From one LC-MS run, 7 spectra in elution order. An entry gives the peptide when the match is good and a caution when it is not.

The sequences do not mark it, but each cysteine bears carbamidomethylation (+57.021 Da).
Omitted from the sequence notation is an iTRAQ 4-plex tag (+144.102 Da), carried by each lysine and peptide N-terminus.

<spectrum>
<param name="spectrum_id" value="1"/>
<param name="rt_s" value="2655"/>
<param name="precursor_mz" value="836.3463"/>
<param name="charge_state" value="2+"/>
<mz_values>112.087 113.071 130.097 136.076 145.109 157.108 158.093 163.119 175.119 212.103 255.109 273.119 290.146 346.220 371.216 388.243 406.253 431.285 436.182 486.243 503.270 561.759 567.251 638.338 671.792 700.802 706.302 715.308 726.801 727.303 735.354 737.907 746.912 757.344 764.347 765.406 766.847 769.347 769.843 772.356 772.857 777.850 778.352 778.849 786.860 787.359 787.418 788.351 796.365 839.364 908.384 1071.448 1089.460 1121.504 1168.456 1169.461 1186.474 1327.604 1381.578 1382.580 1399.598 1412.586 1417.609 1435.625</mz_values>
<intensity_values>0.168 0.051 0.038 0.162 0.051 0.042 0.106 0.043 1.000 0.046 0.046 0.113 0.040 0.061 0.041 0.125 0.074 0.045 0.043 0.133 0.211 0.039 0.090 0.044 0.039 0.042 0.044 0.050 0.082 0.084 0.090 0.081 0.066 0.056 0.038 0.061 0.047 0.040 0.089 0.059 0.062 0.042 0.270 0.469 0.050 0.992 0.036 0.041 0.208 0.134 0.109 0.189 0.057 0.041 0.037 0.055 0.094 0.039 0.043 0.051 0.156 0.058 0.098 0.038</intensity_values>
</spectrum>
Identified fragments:
* 175.119 = y1
* 787.359 = p-H3PO4²⁺
* 503.270 = b3
* 1071.448 = y10-H3PO4
* 112.087 = Imm-R-NH3
* 136.076 = Imm-Y
* 1399.598 = b12-H3PO4
* 839.364 = y8
* 486.243 = b3-NH3
* 388.243 = b2
* 273.119 = y2-NH3
* 908.384 = y9-H3PO4
* 158.093 = y1-NH3
* 1186.474 = y11-H3PO4
* 567.251 = y5
* 735.354 = b5-H3PO4
* 145.109 = cleaved tag
* 436.182 = y3-NH3
* 157.108 = y1-H2O
* 1121.504 = b10-H3PO4
* 371.216 = b2-NH3
* 290.146 = y2
* 671.792 = y12-H3PO4²⁺
Best hit: SRDYS[+79.9663]GSQGGYDR - near certain
Calculated monoisotopic mass: 1670.6808 Da; Error: -1.6 ppm; Explained intensity: 58%; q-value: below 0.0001; Organism: Mus musculus; Measured neutral mass: 1670.678 Da

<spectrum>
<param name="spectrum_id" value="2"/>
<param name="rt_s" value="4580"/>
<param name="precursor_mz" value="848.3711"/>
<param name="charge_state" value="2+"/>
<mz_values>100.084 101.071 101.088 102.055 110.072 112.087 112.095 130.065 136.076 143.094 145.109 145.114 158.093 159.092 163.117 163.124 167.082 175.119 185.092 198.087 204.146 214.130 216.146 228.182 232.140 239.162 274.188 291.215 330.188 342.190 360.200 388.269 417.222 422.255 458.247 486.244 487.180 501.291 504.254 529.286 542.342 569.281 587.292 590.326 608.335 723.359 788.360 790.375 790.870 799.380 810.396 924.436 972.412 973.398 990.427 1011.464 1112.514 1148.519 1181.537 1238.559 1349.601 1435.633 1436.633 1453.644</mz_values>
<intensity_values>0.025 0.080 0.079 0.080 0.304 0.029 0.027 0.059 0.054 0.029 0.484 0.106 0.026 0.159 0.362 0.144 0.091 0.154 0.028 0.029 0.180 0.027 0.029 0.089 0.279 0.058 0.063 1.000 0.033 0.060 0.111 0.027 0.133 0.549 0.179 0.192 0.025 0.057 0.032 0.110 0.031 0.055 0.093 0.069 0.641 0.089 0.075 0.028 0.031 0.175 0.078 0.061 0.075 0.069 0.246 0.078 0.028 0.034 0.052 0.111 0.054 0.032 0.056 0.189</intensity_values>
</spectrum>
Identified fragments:
* 291.215 = y1
* 608.335 = y3
* 422.255 = y2
* 145.109 = cleaved tag
* 232.140 = b1
* 990.427 = b9-H3PO4
* 486.244 = b4-H3PO4
* 204.146 = a1
* 799.380 = p-H3PO4²⁺
* 159.092 = Imm-W
* 417.222 = b3
* 360.200 = b2
* 1238.559 = y10-H3PO4
* 587.292 = b5-H3PO4
* 723.359 = y4
* 101.071 = Imm-Q
* 810.396 = y5
* 1011.464 = y7
* 788.360 = b7-H3PO4
* 590.326 = y3-H2O
* 274.188 = y1-NH3
* 924.436 = y6
* 342.190 = b2-H2O
* 1181.537 = y9-H3PO4
* 1112.514 = y8
Best hit: SQGS[+79.9663]TSNSDWMK - likely; SQGST[+79.9663]SNSDWMK - long shot
Positional isomers that this scan does not fully resolve.
Organism: Mus musculus; Measured neutral mass: 1694.728 Da

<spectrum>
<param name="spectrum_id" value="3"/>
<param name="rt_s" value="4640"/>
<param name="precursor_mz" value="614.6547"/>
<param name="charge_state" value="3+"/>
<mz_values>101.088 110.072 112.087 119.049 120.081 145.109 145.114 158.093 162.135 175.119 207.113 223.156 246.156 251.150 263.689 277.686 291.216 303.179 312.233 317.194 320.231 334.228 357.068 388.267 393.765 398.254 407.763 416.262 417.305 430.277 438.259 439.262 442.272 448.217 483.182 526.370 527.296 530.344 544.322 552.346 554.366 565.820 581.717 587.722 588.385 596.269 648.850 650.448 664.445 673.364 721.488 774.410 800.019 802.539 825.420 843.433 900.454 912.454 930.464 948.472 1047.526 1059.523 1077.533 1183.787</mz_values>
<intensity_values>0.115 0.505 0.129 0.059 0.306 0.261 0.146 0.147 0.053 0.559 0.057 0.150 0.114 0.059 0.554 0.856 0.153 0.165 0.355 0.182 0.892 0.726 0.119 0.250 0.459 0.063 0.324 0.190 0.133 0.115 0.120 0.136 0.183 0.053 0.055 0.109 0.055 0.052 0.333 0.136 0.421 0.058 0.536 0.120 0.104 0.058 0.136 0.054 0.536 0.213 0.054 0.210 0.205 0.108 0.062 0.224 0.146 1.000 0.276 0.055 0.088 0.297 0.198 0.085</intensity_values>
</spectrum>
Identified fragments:
* 277.686 = b2²⁺
* 334.228 = b3²⁺
* 175.119 = y1
* 110.072 = Imm-H
* 554.366 = b2
* 544.322 = y5
* 407.763 = b4²⁺
* 120.081 = Imm-F
* 930.464 = y9-H3PO4
* 145.109 = cleaved tag
* 843.433 = y8-H3PO4
* 673.364 = y6
* 774.410 = y7
* 1077.533 = y10-H3PO4
* 442.272 = b5-H2O²⁺
* 317.194 = y3
* 223.156 = internal HL-CO
* 158.093 = y1-NH3
* 417.305 = b1
* 112.087 = Imm-R-NH3
* 430.277 = y4
* 246.156 = y2
* 526.370 = a2
* 825.420 = b12-H2O²⁺
* 251.150 = internal HL
* 527.296 = y5-NH3
Best hit: KHLFSS[+79.9663]TENLAAR - toss-up; KHLFS[+79.9663]STENLAAR - toss-up
Positional isomers that this scan does not fully resolve.
Organism: Mus musculus; Measured neutral mass: 1840.942 Da

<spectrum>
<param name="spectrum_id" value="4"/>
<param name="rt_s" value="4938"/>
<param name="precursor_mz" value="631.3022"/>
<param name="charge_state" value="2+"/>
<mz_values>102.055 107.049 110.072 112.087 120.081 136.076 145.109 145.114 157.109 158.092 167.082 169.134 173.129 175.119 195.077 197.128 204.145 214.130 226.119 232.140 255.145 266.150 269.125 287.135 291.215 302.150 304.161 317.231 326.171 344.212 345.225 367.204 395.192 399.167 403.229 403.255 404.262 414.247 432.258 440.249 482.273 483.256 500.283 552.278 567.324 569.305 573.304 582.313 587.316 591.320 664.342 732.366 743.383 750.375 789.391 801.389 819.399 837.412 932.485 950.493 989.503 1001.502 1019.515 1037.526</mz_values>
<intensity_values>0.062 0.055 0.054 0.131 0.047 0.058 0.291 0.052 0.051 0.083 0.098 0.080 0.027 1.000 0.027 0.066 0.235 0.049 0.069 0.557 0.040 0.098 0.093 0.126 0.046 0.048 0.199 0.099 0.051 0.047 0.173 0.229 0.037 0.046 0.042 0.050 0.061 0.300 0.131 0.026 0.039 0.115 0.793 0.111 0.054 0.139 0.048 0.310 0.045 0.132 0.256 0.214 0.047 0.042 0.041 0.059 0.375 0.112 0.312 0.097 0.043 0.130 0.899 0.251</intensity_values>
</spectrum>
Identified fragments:
* 175.119 = y1
* 500.283 = y4
* 232.140 = b1
* 819.399 = y7-H3PO4
* 932.485 = y8-H3PO4
* 582.313 = p-H3PO4²⁺
* 414.247 = b3-H2O
* 145.109 = cleaved tag
* 664.342 = b5-H3PO4
* 204.145 = a1
* 732.366 = y6-H3PO4
* 304.161 = y2
* 345.225 = b2
* 569.305 = y5-H3PO4
* 432.258 = b3
* 112.087 = Imm-R-NH3
* 287.135 = y2-NH3
* 483.256 = y4-NH3
* 317.231 = a2
* 158.092 = y1-NH3
* 169.134 = internal PV-CO
* 197.128 = internal PV
* 102.055 = Imm-E
* 404.262 = a3
* 136.076 = Imm-Y
* 157.109 = y1-H2O
* 326.171 = internal PVE
* 989.503 = b8-H3PO4
* 403.229 = y3
* 482.273 = y4-H2O
Best hit: SLSYS[+79.9663]PVER - near certain
Calculated monoisotopic mass: 1260.5873 Da; Error: +2.0 ppm; Explained intensity: 66%; Organism: Mus musculus; Measured neutral mass: 1260.590 Da

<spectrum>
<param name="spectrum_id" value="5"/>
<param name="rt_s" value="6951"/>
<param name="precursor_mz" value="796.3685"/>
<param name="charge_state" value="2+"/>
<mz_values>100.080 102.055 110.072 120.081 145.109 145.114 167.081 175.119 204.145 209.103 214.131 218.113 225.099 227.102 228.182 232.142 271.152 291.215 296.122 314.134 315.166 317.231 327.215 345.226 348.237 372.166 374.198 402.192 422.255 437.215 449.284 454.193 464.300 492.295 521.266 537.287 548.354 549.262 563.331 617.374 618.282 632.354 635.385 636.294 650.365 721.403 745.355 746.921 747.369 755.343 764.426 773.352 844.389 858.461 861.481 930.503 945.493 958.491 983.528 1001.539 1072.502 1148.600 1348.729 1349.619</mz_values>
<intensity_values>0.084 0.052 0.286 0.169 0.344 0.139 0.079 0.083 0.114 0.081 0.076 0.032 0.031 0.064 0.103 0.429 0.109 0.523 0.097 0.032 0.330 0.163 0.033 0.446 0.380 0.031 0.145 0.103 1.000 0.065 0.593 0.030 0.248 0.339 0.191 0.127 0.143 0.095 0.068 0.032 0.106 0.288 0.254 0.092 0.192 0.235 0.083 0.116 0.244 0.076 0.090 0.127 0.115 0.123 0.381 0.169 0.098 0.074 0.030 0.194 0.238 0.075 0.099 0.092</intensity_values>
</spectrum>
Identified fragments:
* 422.255 = y2
* 291.215 = y1
* 145.109 = cleaved tag
* 632.354 = y4-H2O
* 110.072 = Imm-H
* 1072.502 = b9-H3PO4
* 721.403 = y5
* 650.365 = y4
* 120.081 = Imm-F
* 773.352 = b6-H3PO4
* 537.287 = y3
* 858.461 = y6
* 844.389 = b7-H3PO4
* 271.152 = b2-H3PO4
* 402.192 = b3-H3PO4
* 945.493 = y7
* 549.262 = b4-H3PO4
* 636.294 = b5-H3PO4
* 437.215 = internal HALD
* 372.166 = internal FSH
Best hit: S[+79.9663]GMFSHALDMK - near certain
Calculated monoisotopic mass: 1590.7179 Da; Error: +2.8 ppm; Explained intensity: 39%; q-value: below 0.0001; Organism: Mus musculus; Measured neutral mass: 1590.722 Da

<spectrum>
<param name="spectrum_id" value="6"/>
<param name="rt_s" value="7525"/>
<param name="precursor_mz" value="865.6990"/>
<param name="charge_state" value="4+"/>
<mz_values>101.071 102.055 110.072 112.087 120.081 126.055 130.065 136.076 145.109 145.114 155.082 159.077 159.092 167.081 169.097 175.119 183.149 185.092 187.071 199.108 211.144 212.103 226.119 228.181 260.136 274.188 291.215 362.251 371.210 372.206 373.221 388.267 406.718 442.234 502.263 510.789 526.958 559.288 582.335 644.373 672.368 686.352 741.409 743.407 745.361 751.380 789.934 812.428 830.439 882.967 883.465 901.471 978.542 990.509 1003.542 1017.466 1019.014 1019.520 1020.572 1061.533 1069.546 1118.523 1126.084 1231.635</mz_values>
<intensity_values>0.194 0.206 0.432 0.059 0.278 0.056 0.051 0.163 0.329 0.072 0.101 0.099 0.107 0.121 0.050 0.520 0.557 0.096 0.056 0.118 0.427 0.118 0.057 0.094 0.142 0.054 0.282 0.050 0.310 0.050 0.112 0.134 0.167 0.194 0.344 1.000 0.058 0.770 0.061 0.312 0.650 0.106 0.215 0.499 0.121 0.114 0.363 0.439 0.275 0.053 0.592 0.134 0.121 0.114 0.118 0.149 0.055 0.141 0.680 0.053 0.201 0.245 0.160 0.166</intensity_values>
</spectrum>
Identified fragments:
* 510.789 = y9-H3PO4²⁺
* 559.288 = b4
* 1020.572 = y9-H3PO4
* 672.368 = b5
* 883.465 = b8-H2O
* 183.149 = internal PI-CO
* 175.119 = y1
* 743.407 = b6
* 812.428 = b7-H2O
* 211.144 = internal PI
* 789.934 = y14-H3PO4²⁺
* 502.263 = b3
* 145.109 = cleaved tag
* 644.373 = a5
* 371.210 = y6²⁺
* 830.439 = b7
* 1118.523 = y20²⁺
* 741.409 = y6
* 102.055 = Imm-E
* 1069.546 = y20-H3PO4²⁺
* 101.071 = Imm-Q
* 1126.084 = y21-H3PO4²⁺
* 260.136 = b1
* 901.471 = b8
* 990.509 = y18-H3PO4²⁺
* 373.221 = b2
* 155.082 = internal PG
* 159.077 = internal AS
* 112.087 = Imm-R-NH3
* 187.071 = internal EG
* 1019.014 = y19-H3PO4²⁺
* 882.967 = y16-H3PO4²⁺
* 169.097 = internal AP
Best hit: DLEGLASAPIITGSQADGGKGDPLS[+79.9663]PGRQQR - very likely
Calculated monoisotopic mass: 3458.7399 Da; Error: +7.8 ppm; Explained intensity: 72%; Organism: Mus musculus; Measured neutral mass: 3458.767 Da

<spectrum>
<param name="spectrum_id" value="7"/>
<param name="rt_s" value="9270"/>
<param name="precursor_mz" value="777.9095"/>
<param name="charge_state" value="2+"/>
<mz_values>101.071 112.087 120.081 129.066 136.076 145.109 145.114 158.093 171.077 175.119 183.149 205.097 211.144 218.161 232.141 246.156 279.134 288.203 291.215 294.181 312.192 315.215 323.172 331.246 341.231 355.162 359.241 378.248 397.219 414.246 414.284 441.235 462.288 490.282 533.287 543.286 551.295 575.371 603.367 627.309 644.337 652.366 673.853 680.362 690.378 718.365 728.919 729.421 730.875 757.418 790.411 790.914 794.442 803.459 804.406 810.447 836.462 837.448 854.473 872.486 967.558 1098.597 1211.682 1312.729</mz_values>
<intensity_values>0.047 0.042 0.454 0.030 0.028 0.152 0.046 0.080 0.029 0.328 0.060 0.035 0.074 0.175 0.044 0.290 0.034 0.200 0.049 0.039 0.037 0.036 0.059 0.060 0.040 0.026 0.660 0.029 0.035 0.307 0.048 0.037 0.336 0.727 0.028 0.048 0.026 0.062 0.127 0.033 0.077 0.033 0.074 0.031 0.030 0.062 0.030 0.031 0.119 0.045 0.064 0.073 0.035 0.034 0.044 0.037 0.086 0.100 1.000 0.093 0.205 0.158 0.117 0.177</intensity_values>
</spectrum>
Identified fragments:
* 854.473 = y8-H3PO4
* 490.282 = b3
* 359.241 = b2
* 462.288 = a3
* 175.119 = y1
* 414.246 = y4-H3PO4
* 246.156 = b1
* 967.558 = y9-H3PO4
* 288.203 = y2
* 218.161 = a1
* 1098.597 = y10-H3PO4
* 145.109 = cleaved tag
* 603.367 = b4
* 1211.682 = y11-H3PO4
* 158.093 = y1-NH3
* 644.337 = y6-H3PO4
* 211.144 = internal LP
* 575.371 = a4
* 183.149 = internal LP-CO
* 331.246 = a2
* 543.286 = y5-H3PO4
* 757.418 = y7-H3PO4
* 112.087 = Imm-R-NH3
* 341.231 = b2-H2O
* 294.181 = internal PLT-H2O
* 312.192 = internal PLT
* 441.235 = internal PLTE
* 729.421 = p-H3PO4²⁺ M+1
* 728.919 = p-H3PO4²⁺
Best hit: TLMLPLTEGS[+79.9663]LR - near certain
Calculated monoisotopic mass: 1553.8010 Da; Error: +2.2 ppm; Explained intensity: 71%; Organism: Mus musculus; Measured neutral mass: 1553.804 Da

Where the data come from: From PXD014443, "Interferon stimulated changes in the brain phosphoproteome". Origin (species): Mus musculus. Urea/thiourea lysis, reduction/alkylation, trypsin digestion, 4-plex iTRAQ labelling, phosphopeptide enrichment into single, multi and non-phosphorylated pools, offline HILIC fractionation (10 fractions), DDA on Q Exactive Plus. Sample details: material: primary astrocytes; extract: singly phosphorylated peptides; fraction: 2. Enzyme used for proteolysis: trypsin.